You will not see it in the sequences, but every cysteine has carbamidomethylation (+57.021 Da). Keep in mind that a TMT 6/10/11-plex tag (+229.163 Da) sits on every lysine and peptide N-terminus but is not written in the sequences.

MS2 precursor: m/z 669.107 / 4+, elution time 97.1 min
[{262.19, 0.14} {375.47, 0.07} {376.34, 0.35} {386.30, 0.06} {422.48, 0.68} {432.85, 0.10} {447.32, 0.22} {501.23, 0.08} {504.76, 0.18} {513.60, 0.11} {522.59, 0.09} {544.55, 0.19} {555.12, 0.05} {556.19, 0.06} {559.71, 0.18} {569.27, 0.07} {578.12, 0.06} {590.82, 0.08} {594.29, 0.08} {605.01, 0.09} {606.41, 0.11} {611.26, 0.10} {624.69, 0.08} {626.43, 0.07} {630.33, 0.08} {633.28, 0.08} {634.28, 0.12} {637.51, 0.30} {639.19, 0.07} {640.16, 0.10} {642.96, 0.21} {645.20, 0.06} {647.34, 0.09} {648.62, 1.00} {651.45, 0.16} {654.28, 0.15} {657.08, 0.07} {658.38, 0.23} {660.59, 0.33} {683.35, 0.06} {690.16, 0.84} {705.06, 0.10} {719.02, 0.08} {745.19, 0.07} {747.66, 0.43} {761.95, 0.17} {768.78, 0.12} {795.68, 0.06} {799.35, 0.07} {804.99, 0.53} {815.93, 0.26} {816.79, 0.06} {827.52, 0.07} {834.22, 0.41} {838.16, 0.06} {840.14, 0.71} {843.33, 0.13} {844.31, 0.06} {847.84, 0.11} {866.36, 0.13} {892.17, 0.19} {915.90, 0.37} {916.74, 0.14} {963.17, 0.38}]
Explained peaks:
ion	m/z
y2	262.19
y6^2	504.76
y7^2	569.27
y8^2	633.28
y9^2	690.16
y10^2	747.66
y11^2	815.93
y11^3	544.55
y12^2	866.36
y12^3	578.12
y13^2	915.90
y13^3	611.26
b6	843.33
b6^2	422.48
b8^2	522.59
b9^2	590.82
b10^2	648.62
b10^3	432.85
b11^2	705.06
b12^2	768.78
b15^3	719.02
b16^3	761.95
b17^3	804.99
b6+i	844.31
Candidates, best first:
* LRGTADVTHDLQEMKEESR 99%
Molecular formula: C106[13C]8H191N31[15N]2O38S | Theoretical neutral mass: 2672.3958 Da | Bond coverage: 11 of 18 | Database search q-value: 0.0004 | From protein: Solute carrier family 2, facilitated glucose transporter member 1 (SLC2A1, P11166) | Taxon: Homo sapiens | Observed mass: 2672.399 Da

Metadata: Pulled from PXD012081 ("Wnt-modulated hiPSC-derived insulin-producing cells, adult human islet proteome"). The material is from Homo sapiens. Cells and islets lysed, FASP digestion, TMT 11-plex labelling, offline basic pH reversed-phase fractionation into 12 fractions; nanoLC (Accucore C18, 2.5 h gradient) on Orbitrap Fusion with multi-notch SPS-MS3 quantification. Sample conditions: run type: fraction series; material: hiPSC-derived pancreatic endocrine cells and adult pancreatic islets (mixed in TMT pool); extract: basic pH reversed-phase peptide fraction. For digestion, trypsin was used. The measurements used Orbitrap Fusion as the mass spectrometer and CID for fragmentation. Fragments were measured at unit resolution, so match them within 0.5 m/z.